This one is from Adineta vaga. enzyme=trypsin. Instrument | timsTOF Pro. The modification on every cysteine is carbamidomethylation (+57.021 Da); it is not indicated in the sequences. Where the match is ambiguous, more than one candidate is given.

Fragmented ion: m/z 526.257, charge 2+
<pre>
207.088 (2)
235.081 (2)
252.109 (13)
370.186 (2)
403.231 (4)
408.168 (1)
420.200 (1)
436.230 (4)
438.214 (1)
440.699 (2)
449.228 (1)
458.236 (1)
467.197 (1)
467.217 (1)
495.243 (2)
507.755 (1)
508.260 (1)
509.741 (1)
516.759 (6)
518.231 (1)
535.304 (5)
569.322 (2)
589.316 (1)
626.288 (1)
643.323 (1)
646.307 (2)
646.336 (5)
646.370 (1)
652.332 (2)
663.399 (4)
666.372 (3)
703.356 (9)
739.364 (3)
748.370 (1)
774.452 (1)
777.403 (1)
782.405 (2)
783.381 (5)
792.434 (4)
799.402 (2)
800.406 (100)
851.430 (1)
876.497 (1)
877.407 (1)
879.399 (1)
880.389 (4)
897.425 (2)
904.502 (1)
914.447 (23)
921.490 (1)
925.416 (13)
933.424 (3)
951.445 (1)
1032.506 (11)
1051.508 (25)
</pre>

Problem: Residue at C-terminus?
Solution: Residue: arginine (R).

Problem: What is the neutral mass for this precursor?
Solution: 1050.499 Da, from (m/z − 1.00728) × 2.

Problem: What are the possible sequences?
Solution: HNPGGWVER - near certain, 99%

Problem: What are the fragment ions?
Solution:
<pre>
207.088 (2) [?]
235.081 (2) [b2-NH3]
252.109 (13) [b2]
370.186 (2) [?]
403.231 (4) [y3]
408.168 (1) [?]
420.200 (1) [?]
436.230 (4) [?]
438.214 (1) [?]
440.699 (2) [?]
449.228 (1) [?]
458.236 (1) [?]
467.197 (1) [?]
467.217 (1) [?]
495.243 (2) [?]
507.755 (1) [?]
508.260 (1) [?]
509.741 (1) [?]
516.759 (6) [?]
518.231 (1) [?]
535.304 (5) [?]
569.322 (2) [?]
589.316 (1) [y4]
626.288 (1) [?]
643.323 (1) [?]
646.307 (2) [?]
646.336 (5) [y5]
646.370 (1) [?]
652.332 (2) [?]
663.399 (4) [?]
666.372 (3) [?]
703.356 (9) [y6]
739.364 (3) [?]
748.370 (1) [?]
774.452 (1) [?]
777.403 (1) [?]
782.405 (2) [y7-H2O]
783.381 (5) [y7-NH3]
792.434 (4) [?]
799.402 (2) [?]
800.406 (100) [y7]
851.430 (1) [?]
876.497 (1) [?]
877.407 (1) [b8]
879.399 (1) [?]
880.389 (4) [?]
897.425 (2) [y8-NH3]
904.502 (1) [?]
914.447 (23) [y8]
921.490 (1) [?]
925.416 (13) [?]
933.424 (3) [?]
951.445 (1) [?]
1032.506 (11) [?]
1051.508 (25) [parent]
</pre>

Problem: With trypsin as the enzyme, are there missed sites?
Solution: No site was missed.

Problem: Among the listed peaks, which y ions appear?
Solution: y3, y4, y5, y6, y7 and y8.

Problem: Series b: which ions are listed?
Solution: b2 and b8.

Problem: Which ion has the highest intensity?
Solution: The peak at m/z 800.406 belongs to y7, i.e. the last 7 residues (PGGWVER), charge 1+.